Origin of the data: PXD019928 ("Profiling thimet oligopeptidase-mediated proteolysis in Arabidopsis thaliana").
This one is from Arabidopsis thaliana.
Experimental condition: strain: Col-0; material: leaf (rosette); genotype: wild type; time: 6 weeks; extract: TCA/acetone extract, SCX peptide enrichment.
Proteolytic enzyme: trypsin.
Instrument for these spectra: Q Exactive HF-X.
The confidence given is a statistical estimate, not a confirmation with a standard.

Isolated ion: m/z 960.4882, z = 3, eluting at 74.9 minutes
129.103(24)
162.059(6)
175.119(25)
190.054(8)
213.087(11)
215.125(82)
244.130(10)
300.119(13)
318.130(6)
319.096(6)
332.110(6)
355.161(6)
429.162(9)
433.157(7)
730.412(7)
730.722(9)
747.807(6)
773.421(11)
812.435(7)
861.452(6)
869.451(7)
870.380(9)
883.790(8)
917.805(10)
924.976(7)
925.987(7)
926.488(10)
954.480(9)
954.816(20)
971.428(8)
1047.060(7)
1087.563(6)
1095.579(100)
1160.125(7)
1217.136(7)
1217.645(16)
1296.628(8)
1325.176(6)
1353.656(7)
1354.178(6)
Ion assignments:
* 175.119 = y1 +R
* 730.412 = y6
* 1296.628 = y11
* 869.451 = y15²⁺
* 925.987 = y16²⁺ +I
* 1047.060 = y18²⁺ +EI
* 1095.579 = y19²⁺ +P
* 1217.136 = y21²⁺ +DK
* 1325.176 = y23²⁺ +SE
* 883.790 = y23³⁺
* 318.130 = b3 +(ac)-STS
* 924.976 = b16²⁺
* 213.087 = b2-H2O
* 300.119 = b3-H2O
* 429.162 = b4-H2O
* 954.480 = precursor-H2O³⁺
* 954.816 = precursor-NH3³⁺
* 244.130 = internal DK
* 332.110 = internal SED
* 433.157 = internal TSED
* 926.488 = y16²⁺ isotope
* 1217.645 = y21²⁺ isotope
Possible identities:
1) (ac)-STSEDKPEIISRVVHQEGDVEIVDR: probable
Modified residues: acetylation on the N-terminus
Formula: C121H199N35O46
Precursor error: +4.1 ppm
Explained intensity: 58%
Backbone bonds with an ion: 11 of 24
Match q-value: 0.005
Observed mass: 2878.443 Da
Residues whose order the peaks leave open: S1-T2, D5-K6, E8-I9, S11-V14, H15-Q16, E17-D19, V20-D24